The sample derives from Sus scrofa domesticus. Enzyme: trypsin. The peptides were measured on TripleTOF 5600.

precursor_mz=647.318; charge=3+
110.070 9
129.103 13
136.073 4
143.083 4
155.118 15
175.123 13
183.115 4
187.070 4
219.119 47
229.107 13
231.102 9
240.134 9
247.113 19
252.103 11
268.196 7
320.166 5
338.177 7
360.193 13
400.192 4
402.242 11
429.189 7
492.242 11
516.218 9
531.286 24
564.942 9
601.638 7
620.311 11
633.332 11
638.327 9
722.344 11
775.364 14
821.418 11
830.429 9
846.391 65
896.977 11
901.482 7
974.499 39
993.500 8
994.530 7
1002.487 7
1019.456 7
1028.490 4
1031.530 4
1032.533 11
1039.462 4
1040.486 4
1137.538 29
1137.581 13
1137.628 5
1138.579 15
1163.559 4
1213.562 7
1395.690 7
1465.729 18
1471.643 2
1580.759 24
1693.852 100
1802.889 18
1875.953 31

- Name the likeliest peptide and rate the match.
  M(+15.99)VLDAEKYKAEDEVQR - 0.99

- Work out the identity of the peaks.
  183.12	b2-CH4SO
187.07	internal DA
219.12	a2
247.11	b2
360.19	b3
402.24	y3
492.24	internal AEKY
531.29	y4
633.33	y10++
775.36	y6
846.39	y7
974.50	y8
1137.54	y9
1465.73	y12
1580.76	y13
1693.85	y14

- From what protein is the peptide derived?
  Heat shock 70 kDa protein 1-like (HSPA1L, A5A8V7), residues 520 to 535.

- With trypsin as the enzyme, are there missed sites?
  2 left uncut: after K7 and K9.